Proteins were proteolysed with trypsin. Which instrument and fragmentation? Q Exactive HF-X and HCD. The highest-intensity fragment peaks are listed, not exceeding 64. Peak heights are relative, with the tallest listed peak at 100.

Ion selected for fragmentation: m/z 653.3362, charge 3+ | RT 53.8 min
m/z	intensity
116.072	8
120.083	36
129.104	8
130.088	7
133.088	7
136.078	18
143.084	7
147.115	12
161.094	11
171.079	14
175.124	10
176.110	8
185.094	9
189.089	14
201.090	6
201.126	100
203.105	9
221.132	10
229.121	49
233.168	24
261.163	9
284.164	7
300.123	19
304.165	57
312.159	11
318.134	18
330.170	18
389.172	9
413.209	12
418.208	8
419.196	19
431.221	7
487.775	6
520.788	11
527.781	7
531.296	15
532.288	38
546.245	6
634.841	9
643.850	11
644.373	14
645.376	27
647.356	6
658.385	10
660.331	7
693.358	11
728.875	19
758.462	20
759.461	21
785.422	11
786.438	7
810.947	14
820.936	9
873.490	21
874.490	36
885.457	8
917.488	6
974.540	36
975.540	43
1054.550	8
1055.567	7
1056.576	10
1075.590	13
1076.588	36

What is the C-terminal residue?
K, lysine.

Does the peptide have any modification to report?
No.

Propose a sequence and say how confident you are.
STEAIASLMHMQPETALK, probability 99%

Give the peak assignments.
y1	147.115
y6	658.385
y7	786.438
y8	917.488
y9	1054.550
y9++	527.781
y12++	693.358
y13++	728.875
y14++	785.422
y15++	820.936
y16++	885.457
b2	189.089
b3	318.134
b4	389.172
b7	660.331
y1-H2O	129.104
y1-NH3	130.088
b2-H2O	171.079
b3-H2O	300.123
a2	161.094
Another precursor seems to contribute: DLTTDLIINER, 2+, precursor 651.86. Ions: b2 229.121, y2 304.165, b3 330.170, y3 418.208, b4 431.221, y4 531.296, b5 546.245